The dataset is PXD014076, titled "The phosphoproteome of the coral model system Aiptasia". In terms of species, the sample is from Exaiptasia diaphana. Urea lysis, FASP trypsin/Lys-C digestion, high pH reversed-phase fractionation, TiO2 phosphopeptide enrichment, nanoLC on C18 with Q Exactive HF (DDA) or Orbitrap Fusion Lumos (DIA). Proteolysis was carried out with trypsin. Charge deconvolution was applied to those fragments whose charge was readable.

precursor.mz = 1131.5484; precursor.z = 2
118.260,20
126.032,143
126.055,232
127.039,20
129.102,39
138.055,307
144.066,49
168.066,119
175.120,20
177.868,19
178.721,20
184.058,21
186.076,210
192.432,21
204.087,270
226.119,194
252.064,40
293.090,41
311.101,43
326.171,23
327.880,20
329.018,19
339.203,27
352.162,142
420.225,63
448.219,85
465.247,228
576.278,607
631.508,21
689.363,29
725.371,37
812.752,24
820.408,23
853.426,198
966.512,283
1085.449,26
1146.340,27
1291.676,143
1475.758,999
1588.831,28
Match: (pyro)-QLGS(ph)PQLPSPLDIGAGAGEVHR - 90%
Calculated mass: 2261.0842 Da
Matched intensity: 55%
Bonds covered: 7 of 21
From protein: E3 ubiquitin-protein ligase UNKL (A0A913X8F1)
Location: 574-595
Stretches of unproven order: Q1-Q6, P8-S9, P10-D12, G14-A15, G16-H21
Ion assignments: 175.120 [y1], 725.371 [y7], 853.426 [y9], 966.512 [y10], 1291.676 [y13], 1475.758 [y15], 1588.831 [y16], 448.219 [b5-H3PO4], 576.278 [b6-H3PO4], 689.363 [b7-H3PO4], 226.119 [int(PQ)], 326.171 [int(PLD)], 339.203 [int(PQL)]